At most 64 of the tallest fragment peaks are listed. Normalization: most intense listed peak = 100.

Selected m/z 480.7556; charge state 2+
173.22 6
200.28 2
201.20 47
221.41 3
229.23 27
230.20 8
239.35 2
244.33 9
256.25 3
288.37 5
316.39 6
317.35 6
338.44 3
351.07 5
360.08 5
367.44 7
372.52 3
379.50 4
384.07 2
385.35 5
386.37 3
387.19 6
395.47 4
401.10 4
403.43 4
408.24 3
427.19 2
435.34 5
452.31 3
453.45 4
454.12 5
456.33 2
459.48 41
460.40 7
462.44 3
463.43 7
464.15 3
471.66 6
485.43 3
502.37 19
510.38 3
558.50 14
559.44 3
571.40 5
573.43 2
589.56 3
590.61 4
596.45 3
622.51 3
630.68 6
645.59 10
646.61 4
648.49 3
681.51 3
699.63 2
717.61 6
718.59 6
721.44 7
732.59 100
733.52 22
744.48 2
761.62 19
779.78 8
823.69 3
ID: DISSVSQPK
Match confidence: very strong
Intensity explained: 64%
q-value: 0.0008
Precursor neutral mass: 959.497 Da
Order not fixed by the main ion series: D1-I2, P8-K9
Assigned peaks: 201.20 -> a_2 | 229.23 -> b_2 | 244.33 -> y_2 | 288.37 -> a_3 | 316.39 -> b_3 | 372.52 -> y_3 | 385.35 -> b_4-18 | 403.43 -> b_4 | 459.48 -> y_4 | 460.40 -> y_4+i | 502.37 -> b_5 | 558.50 -> y_5 | 559.44 -> y_5+i | 571.40 -> b_6-18 | 589.56 -> b_6 | 645.59 -> y_6 | 646.61 -> y_6+i | 717.61 -> b_7 | 732.59 -> y_7 | 733.52 -> y_7+i

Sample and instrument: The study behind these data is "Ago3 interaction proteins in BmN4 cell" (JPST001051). The sample was sourced from Bombyx mori. The study looks for proteins that co-immunoprecipitate with the PIWI protein Ago3 in silkworm BmN4 cells, to find a Vasa-like helicase acting in piRNA ping-pong amplification. Lysates prepared with or without 1 mM EDTA were immunoprecipitated with anti-Ago3 antibody and the bound proteins were identified by mass spectrometry. Conditions of this sample: strain: BmN4; material: cell lysate; extract: anti-Ago3 immunoprecipitate. The peptides result from digestion with trypsin. Fragmentation by CID; spectra measured on LTQ Orbitrap Velos. MS2 resolution: low (0.5 m/z tolerance).